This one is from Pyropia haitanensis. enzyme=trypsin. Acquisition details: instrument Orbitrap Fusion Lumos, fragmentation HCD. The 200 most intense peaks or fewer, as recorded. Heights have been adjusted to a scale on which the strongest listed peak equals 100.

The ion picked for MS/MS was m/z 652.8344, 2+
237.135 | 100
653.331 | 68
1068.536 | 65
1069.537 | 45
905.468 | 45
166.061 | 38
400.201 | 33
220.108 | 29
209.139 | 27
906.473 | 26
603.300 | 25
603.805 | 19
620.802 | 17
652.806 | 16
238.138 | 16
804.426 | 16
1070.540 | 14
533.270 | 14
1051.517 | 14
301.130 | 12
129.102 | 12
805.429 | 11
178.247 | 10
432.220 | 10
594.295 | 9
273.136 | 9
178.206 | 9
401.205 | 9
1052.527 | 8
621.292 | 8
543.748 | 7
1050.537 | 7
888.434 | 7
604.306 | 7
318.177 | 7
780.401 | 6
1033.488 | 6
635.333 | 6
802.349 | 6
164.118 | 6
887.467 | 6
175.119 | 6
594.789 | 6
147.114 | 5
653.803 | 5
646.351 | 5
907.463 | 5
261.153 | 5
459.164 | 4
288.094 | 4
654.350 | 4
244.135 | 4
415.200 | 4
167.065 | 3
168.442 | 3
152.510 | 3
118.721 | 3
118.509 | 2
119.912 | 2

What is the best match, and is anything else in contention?
VHYTGTLTNGNK
Reliability: 99%
Competing matches: none

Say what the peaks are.
y1-H2O (129.102) | y1 (147.114) | a2 (209.139) | b2 (237.135) | b2 isotope (238.138) | y2 (261.153) | HY-CO internal (273.136) | HY internal (301.130) | y3 (318.177) | b3 (400.201) | b3 isotope (401.205) | y4-NH3 (415.200) | y4 (432.220) | y5 (533.270) | y11-H2O^2+ (594.295) | y11-NH3^2+ (594.789) | y11^2+ (603.300) | y11^2+ isotope (603.805) | y11^2+ 2nd isotope (604.306) | y6 (646.351) | y8 (804.426) | y8 isotope (805.429) | y9-H2O (887.467) | y9-NH3 (888.434) | y9 (905.468) | y9 isotope (906.473) | y10-H2O (1050.537) | y10-NH3 (1051.517) | y10-NH3 isotope (1052.527) | y10 (1068.536) | y10 isotope (1069.537) | y10 2nd isotope (1070.540)